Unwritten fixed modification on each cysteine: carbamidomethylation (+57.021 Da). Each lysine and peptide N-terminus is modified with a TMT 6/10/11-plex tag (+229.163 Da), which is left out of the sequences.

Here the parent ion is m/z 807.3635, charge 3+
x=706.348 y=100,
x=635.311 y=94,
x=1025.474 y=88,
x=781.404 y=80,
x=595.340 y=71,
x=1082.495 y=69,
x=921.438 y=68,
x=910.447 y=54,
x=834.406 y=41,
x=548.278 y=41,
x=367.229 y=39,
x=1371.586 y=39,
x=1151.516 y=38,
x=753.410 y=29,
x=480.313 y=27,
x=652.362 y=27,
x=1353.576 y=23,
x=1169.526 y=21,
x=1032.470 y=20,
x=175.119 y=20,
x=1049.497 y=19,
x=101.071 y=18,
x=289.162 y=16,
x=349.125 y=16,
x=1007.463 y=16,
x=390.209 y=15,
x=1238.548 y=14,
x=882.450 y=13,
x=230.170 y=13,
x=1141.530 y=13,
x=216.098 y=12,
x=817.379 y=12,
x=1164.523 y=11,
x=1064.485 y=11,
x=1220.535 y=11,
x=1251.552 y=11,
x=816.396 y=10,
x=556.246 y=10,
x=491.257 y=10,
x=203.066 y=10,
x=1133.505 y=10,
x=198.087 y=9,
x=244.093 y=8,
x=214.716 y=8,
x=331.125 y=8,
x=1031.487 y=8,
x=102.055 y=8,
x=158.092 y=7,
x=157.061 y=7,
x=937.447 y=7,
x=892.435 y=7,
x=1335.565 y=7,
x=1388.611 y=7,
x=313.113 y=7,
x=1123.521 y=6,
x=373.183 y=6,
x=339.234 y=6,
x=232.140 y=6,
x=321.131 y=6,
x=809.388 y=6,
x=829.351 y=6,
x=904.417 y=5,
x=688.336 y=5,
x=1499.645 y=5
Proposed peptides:
- HLDGEEDGSSDQSQASGTTGGR, 99%
Modifications: only the fixed ones; Calculated monoisotopic mass: 2419.0687 Da; Error: +0.0 ppm; Cleavages seen: 21 of 21; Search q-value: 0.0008; Protein's organism: Homo sapiens; Measured neutral mass: 2419.069 Da
Fragment ions: 175.119 -> y1, 232.140 -> y2, 289.162 -> y3, 390.209 -> y4, 491.257 -> y5, 548.278 -> y6, 635.311 -> y7, 706.348 -> y8, 834.406 -> y9, 921.438 -> y10, 1049.497 -> y11, 1164.523 -> y12, 1251.552 -> y13, 367.229 -> b1, 480.313 -> b2, 595.340 -> b3, 652.362 -> b4, 781.404 -> b5, 910.447 -> b6, 1025.474 -> b7, 1082.495 -> b8, 1169.526 -> b9, 1371.586 -> b11, 1499.645 -> b12, 158.092 -> y1-NH3, 373.183 -> y4-NH3, 688.336 -> y8-H2O, 816.396 -> y9-H2O, 817.379 -> y9-NH3, 904.417 -> y10-NH3, 1031.487 -> y11-H2O, 1032.470 -> y11-NH3, 892.435 -> b6-H2O, 1007.463 -> b7-H2O, 1064.485 -> b8-H2O, 1151.516 -> b9-H2O, 1238.548 -> b10-H2O, 1353.576 -> b11-H2O, 339.234 -> a1, 753.410 -> a5, 882.450 -> a6, 1141.530 -> a9, 198.087 -> internal QS-H2O, 203.066 -> internal SD, 216.098 -> internal QS, 244.093 -> internal DQ, 313.113 -> internal SDQ-H2O, 331.125 -> internal SDQ, 101.071 -> imm. Q, 102.055 -> imm. E, 230.170 -> intact tag

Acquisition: The sample under study is from Homo sapiens. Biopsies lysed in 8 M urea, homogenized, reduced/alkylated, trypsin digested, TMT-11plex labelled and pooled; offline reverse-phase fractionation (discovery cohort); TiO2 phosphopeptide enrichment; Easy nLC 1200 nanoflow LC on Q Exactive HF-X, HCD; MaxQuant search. Recorded for this sample: material: esophageal biopsy; multiplexed: Barrett's esophagus, paired adjacent normal and non-Barrett's control biopsies. Digestion: trypsin. MS/MS acquired on Q Exactive HF-X. Fragments with a clear isotope pattern were recalculated as singly charged ions.